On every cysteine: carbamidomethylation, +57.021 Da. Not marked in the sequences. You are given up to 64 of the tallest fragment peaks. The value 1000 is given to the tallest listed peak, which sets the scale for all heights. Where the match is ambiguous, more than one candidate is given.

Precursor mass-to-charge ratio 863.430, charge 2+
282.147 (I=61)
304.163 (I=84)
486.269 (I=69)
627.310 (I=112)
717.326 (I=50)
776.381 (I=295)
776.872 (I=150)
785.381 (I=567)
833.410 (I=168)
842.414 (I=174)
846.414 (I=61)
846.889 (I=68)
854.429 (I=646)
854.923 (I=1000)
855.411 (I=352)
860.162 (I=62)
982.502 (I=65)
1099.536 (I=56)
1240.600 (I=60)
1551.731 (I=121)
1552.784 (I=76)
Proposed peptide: RISEEEAQRPPEER [high]
Modified residues: none
Calculated monoisotopic mass: 1724.8442 Da
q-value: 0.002
From protein: Ribosomal protein S1 family protein (MXAN_3559, Q1D6H1)
Residues: 407-420
Measured neutral mass: 1724.845 Da
Order not fixed by the main ion series: I2-E4, A7-R9, P10-E12
Peak identities: 304.163 -> y(2), 627.310 -> y(5), 982.502 -> y(8), 1240.600 -> y(10), 785.381 -> y(13)^2, 486.269 -> b(4), 1099.536 -> b(9), 1551.731 -> b(13), 776.381 -> b(13)^2, 776.872 -> y(13)-NH3^2, 854.429 -> precursor-H2O^2, 854.923 -> precursor-NH3^2

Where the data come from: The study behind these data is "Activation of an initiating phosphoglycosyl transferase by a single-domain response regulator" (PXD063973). Organism of origin: Myxococcus xanthus DK 1622. Sample conditions: strain: DK1622 background; material: cells. Proteolysis was carried out with trypsin. Instrument: Orbitrap Exploris 480, HCD.